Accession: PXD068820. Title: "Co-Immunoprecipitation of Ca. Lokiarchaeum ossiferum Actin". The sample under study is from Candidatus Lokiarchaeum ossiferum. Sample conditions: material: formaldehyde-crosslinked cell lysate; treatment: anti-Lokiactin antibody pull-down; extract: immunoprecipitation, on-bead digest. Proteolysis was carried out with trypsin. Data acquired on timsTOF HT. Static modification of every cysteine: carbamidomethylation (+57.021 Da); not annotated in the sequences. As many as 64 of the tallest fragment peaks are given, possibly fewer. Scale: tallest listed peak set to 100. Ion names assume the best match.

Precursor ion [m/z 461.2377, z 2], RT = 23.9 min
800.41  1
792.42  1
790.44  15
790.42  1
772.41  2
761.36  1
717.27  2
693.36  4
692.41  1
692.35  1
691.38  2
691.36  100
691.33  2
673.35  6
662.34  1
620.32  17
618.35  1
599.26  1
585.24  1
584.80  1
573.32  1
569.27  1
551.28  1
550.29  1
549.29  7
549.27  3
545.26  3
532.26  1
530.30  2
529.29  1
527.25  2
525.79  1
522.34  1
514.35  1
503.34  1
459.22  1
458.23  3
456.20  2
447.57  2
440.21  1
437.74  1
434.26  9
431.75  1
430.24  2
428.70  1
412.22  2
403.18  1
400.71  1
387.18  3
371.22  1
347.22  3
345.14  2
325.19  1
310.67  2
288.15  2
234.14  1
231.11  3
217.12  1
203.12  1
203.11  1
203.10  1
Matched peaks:
434.26 y4
549.29 y5 +D
620.32 y6 +A
310.67 y6^2+
691.36 y7 +A
790.44 y8 +V
231.11 b2 +MV
217.12 y2-NH3
532.26 y5-NH3
673.35 y7-H2O
772.41 y8-H2O
203.12 a2
403.18 internal-DSLS
Proposed peptide: MVAADSLSK (confident, 99%)
Mods: none
Molecular formula: C38H68N10O14S
Calculated monoisotopic mass: 920.4637 Da
Intensity explained: 68%
Backbone bonds with an ion: 5 of 8
Source protein: Chromosome partition protein Smc (NEF87_002546, A0ABY6HUL0)
Location: 150-158
Organism: Candidatus Lokiarchaeum
Measured neutral mass: 920.461 Da
Stretches of unproven order: S6-K9